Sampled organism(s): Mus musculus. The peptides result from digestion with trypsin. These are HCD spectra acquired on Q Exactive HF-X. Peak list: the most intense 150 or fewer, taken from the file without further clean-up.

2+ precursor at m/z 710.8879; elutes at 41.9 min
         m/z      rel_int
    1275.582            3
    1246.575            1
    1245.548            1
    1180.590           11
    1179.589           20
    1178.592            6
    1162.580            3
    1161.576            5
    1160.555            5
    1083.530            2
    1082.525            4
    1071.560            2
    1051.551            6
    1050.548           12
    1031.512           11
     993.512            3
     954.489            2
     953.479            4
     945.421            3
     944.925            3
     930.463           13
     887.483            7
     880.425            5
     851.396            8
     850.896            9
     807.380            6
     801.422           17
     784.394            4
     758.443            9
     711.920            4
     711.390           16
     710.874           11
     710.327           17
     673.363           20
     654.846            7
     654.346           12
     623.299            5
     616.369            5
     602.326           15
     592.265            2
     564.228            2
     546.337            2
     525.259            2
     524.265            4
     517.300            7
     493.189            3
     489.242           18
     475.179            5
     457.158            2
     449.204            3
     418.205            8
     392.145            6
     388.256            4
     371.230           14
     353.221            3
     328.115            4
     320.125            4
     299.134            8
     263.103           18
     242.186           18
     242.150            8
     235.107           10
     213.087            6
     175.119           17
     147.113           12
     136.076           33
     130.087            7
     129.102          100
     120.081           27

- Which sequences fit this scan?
  1. LKEYEAAVEQLK - high

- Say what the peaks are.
  129.102 [y1-H2O], 130.087 [y1-NH3], 136.076 [imm(Y)], 147.113 [y1], 242.150 [int AAV], 242.186 [b2], 353.221 [b3-H2O], 371.230 [b3], 388.256 [y3], 517.300 [y4], 616.369 [y5], 654.346 [y11++], 654.846 [y11++ isotope], 758.443 [y7], 887.483 [y8], 1050.548 [y9], 1051.551 [y9 isotope], 1161.576 [b10], 1162.580 [b10 isotope], 1179.589 [y10], 1180.590 [y10 isotope]
Apparently also in the isolation window: FDETEQALANER [z=2] - 175.119 [y1], 263.103 [b2], 392.145 [b3], 418.205 [y3], 489.242 [y4], 602.326 [y5], 673.363 [y6], 801.422 [y7], 930.463 [y8], 1031.512 [y9], 1160.555 [y10], 1275.582 [y11]